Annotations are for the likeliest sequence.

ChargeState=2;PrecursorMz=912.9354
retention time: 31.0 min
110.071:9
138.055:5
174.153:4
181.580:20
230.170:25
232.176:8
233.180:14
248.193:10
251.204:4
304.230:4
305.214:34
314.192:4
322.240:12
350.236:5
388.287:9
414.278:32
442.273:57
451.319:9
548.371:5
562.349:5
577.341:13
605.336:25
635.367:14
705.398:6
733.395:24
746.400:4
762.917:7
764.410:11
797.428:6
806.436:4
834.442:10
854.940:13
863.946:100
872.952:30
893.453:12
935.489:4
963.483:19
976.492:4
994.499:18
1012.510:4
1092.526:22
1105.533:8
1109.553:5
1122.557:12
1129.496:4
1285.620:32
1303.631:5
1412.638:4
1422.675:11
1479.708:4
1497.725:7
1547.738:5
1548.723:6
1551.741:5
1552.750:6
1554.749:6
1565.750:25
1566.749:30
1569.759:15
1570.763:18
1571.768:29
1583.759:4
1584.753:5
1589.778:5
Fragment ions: H immonium (110.07), tag ion (305.21), a1 (414.28), b1 (442.27), int. EK[+304.2071] (562.35), a2 (577.34), b2 (605.34), y3-H3PO4 (635.37), a3 (705.40), b3 (733.40), b7++ (762.92), y4-H3PO4 (764.41), b8-H3PO4++ (797.43), b4 (834.44), prec-H3PO4++ (863.95), y5-H3PO4 (893.45), a5 (935.49), b5 (963.48), y6-H3PO4 (994.50), b6 (1092.53), y7-H3PO4 (1122.56), y8-H3PO4 (1285.62)
Leading candidate: [+304.2071]-HYQTEEK[+304.2071]S[+79.9663]D
Confidence: very strong
Monoisotopic mass: 1823.8588 Da
Intensity explained: 54%
Bond coverage: 7 of 8
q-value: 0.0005
Protein: General transcription factor IIF subunit 2 (Gtf2f2, Q8R0A0)
Neutral mass: 1823.856 Da
Stretches of unproven order: S8-D9

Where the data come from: The origin of the sample is Mus musculus. The study asks how the Parkinson's disease-linked LRRK2 G2019S variant, and a kinase-dead D1994A mutant, change LRRK2 substrate phosphorylation in mouse bone marrow-derived macrophages after lysosomal damage. Wild-type and mutant macrophages, untreated or treated with LLOMe, were compared by TMTpro 16-plex proteomics and phosphoproteomics with four replicates per condition. Enzymatic digestion was performed using trypsin. The fragmentation method was HCD, and the measurements were made on Orbitrap Eclipse.